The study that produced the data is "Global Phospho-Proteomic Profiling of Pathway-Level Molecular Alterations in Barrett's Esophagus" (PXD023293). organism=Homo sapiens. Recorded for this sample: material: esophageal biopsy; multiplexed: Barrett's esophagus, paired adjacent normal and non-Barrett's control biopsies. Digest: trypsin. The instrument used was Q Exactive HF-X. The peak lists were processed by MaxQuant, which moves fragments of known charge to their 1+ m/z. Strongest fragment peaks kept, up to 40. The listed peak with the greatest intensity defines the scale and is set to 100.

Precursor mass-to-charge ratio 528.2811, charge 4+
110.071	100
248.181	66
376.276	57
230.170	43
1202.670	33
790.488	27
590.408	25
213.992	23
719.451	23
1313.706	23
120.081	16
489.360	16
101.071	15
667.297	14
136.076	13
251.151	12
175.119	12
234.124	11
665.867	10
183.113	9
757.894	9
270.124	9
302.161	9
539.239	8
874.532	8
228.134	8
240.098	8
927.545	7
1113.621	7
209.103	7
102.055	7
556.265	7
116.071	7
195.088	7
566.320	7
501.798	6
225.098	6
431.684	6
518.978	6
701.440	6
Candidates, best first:
* HLC[Carbamidomethyl]QQLQAEQAAAEK[TMT6plex]R, probability 99%
Modified residues: carbamidomethylation on C3 and a TMT 6/10/11-plex tag on K15 | Formula: C85[13C]4H149N28[15N]O28S | Residues the ladder does not order: H1-L2, C3-Q4, A11-K15
Peak labels:
mz,ion
175.119,y1
874.532,y6
501.798,y7²⁺
566.320,y8²⁺
1202.670,y9
665.867,y10²⁺
251.151,b2
539.239,b4
270.124,b4²⁺
667.297,b5
1113.621,y8-H2O
1313.706,y10-NH3
101.071,Imm-Q
102.055,Imm-E
110.071,Imm-H
230.170,cleaved tag